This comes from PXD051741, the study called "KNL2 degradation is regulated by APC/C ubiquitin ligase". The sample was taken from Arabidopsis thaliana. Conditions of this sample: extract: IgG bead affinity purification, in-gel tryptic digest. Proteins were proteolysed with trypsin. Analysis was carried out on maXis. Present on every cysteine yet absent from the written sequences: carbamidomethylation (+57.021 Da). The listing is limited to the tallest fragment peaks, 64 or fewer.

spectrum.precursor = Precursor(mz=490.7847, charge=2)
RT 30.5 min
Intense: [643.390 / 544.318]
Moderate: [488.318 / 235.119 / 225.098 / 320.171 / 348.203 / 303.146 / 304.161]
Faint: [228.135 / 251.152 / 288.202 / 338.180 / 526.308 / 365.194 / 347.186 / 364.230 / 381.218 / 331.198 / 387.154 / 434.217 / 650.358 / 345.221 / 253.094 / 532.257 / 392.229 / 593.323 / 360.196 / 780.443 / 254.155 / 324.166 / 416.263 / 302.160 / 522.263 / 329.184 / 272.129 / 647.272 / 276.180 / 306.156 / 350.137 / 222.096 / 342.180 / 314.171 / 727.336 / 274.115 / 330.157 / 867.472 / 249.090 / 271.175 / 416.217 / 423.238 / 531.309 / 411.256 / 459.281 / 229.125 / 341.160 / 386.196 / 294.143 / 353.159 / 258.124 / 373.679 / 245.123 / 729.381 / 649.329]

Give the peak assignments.
mz,ion
271.175,y2-NH3
288.202,y2
306.156,internal SHV-H2O
320.171,b3-H2O
324.166,internal SHV
338.180,b3
347.186,b6^2
365.194,internal HVQ
416.263,y3
526.308,y4-H2O
544.318,y4
643.390,y5
780.443,y6
867.472,y7

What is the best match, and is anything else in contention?
1) LSHVQQLR - 99%

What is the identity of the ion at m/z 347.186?
What appears at m/z 347.186 is b6^2, namely the first 6 residues (LSHVQQ), charge 2+.